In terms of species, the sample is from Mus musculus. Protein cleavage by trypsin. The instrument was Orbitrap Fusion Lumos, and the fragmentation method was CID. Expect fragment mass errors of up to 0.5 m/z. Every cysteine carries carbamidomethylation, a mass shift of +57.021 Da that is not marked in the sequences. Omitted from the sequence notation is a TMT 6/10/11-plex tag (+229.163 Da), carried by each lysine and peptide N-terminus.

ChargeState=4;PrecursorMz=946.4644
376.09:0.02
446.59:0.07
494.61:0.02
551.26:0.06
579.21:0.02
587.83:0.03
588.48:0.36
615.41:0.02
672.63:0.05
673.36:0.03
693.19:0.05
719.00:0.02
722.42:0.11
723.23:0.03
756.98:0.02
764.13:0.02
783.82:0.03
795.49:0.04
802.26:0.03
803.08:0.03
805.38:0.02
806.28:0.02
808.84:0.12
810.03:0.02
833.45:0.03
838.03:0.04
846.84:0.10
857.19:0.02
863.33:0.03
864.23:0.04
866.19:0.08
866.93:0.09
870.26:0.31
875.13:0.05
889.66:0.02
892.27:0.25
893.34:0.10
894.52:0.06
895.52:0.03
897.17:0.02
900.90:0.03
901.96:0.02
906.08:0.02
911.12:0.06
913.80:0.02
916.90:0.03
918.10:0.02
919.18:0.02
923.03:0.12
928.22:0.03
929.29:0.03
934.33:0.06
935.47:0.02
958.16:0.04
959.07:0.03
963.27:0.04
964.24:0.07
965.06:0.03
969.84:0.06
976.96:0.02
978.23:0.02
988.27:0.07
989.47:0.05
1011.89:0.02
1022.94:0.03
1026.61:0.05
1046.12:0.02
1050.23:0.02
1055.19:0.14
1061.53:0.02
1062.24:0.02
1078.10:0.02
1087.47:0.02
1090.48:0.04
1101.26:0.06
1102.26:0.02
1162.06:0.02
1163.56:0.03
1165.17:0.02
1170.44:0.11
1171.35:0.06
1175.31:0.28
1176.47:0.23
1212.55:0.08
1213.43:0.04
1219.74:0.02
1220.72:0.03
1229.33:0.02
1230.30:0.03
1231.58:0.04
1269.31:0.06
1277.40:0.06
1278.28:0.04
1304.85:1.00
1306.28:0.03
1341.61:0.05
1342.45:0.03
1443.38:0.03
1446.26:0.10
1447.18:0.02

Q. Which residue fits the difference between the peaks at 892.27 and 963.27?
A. Measured gap 71.00 versus residue mass 71.04: a match to alanine (A).

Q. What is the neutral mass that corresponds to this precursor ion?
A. With 1.00728 as the proton mass, (m/z − 1.00728) × 4 = 3781.828 Da.

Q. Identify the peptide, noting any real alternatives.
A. SWNEELLQDVCAGLAEELHLAPDAPGGMVEFR - very strong, 99%

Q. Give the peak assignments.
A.
b21++	1304.85
y11++	588.48
y16++	870.26
y11	1175.31
y8	892.27
y11 iso1	1176.47
y20++	1055.19
b14++	923.03
y22++	1170.44
b10++	722.42
y8 iso1	893.34
b24++	1446.26
b13++	866.19
b6	988.27
y17++	934.33
b7	1101.26
y24++	1277.40
y21++	1090.48
y9	963.27
b7 iso1	1102.26

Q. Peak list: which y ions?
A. y8, y9, y11, y16, y17, y20, y21, y22 and y24.

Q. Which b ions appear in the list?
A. b6, b7, b10, b13, b14, b21 and b24.